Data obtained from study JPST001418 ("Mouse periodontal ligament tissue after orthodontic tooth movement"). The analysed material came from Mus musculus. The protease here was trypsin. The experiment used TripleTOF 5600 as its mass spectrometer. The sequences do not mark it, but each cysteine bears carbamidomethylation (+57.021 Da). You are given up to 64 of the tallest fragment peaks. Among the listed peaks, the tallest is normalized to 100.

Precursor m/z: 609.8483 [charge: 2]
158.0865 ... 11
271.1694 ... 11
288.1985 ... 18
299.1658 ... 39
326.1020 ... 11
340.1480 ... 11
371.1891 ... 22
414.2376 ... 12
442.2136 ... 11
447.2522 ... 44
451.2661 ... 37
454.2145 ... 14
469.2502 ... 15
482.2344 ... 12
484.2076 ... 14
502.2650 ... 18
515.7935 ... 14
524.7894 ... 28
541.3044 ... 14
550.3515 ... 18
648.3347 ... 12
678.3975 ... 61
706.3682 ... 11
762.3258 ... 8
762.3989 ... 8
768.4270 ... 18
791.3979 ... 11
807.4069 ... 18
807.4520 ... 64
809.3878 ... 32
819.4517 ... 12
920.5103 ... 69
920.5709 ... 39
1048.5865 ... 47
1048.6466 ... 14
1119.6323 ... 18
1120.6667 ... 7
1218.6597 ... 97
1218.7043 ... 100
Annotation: 288.1985 -> y2+; 451.2661 -> y3+; 678.3975 -> y5+; 807.4520 -> y6+; 920.5103 -> y7+; 1048.5865 -> y8+; 524.7894 -> y8++; 1119.6323 -> y9+; 299.1658 -> b3+; 541.3044 -> b5+; 768.4270 -> b7+; 515.7935 -> y8-H2O++
Assignment: VAQLEQVYIR
Assignment confidence: very high
Other contenders: n/a
Modifications: none | Elemental formula: C55H91N15O16 | Share of listed intensity explained: 42% | Cleavages seen: 7 of 9 | Protein match: Small nuclear ribonucleoprotein Sm D3 (Snrpd3, P62320) | Location: 55-64 | Taxon: Mus musculus | Neutral mass: 1217.682 Da | Order taken from the database: Q6-V7, I9-R10